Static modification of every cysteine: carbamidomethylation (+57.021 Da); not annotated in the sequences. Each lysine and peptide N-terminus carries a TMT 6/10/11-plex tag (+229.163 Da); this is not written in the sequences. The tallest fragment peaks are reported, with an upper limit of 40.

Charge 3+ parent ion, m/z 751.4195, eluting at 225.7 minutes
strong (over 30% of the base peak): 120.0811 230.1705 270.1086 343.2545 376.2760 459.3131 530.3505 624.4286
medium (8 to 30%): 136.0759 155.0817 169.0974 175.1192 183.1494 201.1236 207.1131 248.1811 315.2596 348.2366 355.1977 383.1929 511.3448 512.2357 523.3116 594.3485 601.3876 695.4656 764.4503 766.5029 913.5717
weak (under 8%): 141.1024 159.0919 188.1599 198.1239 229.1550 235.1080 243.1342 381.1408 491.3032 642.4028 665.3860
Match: LPALAAFPGDLEYAAM[Oxidation]K
ID confidence: 99%
PTMs: oxidation on M16
Monoisotopic mass: 2251.2328 Da
Error: +1.7 ppm
Matched intensity: 87%
Bond coverage: 10 of 16
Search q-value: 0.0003
Precursor neutral mass: 2251.237 Da
Residues whose order the peaks leave open: P2-A3, P8-Y13
Labelled peaks:
120.08: imm. F
136.08: imm. Y
141.10: int PA-CO
155.08: int PG
169.10: int PA
207.11: int YA-CO
230.17: cleaved tag
235.11: int YA
243.13: int LE
270.11: int PGD
315.26: a1
343.25: b1
376.28: y1
383.19: int PGDL
459.31: y2-CH4SO
511.34: b3
512.24: int PGDLE
523.31: y2
530.35: y3-CH4SO
594.35: y3
601.39: y4-CH4SO
624.43: b4
665.39: y4
695.47: b5
764.45: y5-CH4SO
766.50: b6
913.57: b7

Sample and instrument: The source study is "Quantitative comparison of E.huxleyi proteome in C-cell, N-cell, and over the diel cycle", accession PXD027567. Biological source: Emiliania huxleyi. The peptides result from digestion with trypsin. For these measurements the instrument was Q Exactive HF and fragmentation was done by HCD.